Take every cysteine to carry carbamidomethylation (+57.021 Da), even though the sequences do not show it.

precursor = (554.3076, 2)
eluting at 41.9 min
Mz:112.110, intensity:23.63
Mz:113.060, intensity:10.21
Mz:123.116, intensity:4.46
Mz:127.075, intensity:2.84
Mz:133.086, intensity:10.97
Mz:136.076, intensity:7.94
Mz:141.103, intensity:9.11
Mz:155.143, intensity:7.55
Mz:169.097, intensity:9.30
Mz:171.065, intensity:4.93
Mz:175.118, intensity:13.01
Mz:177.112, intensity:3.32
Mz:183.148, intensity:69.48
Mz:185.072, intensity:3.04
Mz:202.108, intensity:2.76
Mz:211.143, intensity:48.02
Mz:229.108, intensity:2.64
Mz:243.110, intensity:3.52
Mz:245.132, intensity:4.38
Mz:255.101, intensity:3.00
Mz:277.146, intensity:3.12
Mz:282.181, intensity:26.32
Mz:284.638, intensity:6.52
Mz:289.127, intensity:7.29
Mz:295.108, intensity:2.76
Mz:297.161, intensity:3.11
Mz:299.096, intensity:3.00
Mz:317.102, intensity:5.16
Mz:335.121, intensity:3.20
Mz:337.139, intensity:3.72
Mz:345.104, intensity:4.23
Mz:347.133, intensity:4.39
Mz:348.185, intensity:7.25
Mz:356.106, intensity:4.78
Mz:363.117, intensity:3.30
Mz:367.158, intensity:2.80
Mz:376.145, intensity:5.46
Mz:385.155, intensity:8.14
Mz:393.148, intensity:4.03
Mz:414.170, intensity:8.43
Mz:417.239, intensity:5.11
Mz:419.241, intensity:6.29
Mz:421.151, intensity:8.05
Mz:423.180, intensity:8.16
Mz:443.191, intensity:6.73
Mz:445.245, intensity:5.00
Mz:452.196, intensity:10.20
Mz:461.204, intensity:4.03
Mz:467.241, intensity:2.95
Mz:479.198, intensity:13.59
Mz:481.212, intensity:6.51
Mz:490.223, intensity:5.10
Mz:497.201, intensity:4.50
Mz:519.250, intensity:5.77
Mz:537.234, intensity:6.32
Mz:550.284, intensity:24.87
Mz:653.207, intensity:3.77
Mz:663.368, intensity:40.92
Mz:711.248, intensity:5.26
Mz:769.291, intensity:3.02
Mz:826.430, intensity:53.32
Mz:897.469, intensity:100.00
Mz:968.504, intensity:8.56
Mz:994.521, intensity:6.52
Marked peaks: y1 at 175.118 | y3 at 419.241 | y4 at 550.284 | y5 at 663.368 | y6 at 826.430 | y7 at 897.469 | y8 at 968.504 | b2 at 211.143 | b3 at 282.181 | b4 at 445.245 | a1 at 112.110 | a2 at 183.148 | internal-LM at 245.132 | imm Y at 136.076
Rank 1: [+26.0157]-LAAYLMLMR
How sure: moderate

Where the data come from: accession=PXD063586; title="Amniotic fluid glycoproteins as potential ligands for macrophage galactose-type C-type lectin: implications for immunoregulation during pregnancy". This one is from Homo sapiens. Experimental condition: material: amniotic fluid. Proteolytic enzyme: trypsin. The mass spectrometer used for acquisition was Orbitrap Exploris 480.